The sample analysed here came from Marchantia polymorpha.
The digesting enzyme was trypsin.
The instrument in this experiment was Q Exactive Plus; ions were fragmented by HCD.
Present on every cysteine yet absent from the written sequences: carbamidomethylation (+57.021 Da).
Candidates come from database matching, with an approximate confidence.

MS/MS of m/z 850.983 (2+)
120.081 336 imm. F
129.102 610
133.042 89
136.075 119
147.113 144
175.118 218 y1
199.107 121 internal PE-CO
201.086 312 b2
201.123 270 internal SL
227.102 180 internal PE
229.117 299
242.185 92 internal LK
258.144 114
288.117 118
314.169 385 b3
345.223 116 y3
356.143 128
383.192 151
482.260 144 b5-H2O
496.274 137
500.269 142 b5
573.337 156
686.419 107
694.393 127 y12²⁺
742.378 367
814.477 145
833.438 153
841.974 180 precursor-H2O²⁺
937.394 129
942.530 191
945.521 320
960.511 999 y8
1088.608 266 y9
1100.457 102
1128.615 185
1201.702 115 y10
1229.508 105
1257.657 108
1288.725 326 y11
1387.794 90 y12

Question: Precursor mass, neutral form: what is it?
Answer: Multiplying (m/z − 1.00728) by 2 gives a neutral mass of 1699.951 Da.

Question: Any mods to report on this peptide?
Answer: No, nothing to report.

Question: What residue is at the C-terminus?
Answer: Arginine (R)

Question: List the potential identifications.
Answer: EALVSLKPELFEGLR
Match confidence: very high
Probably co-isolated: GETLAEYWWCTER, charge 2, m/z 850.87; its peaks: b3 288.117, y6 937.394, y7 1100.457, y8 1229.508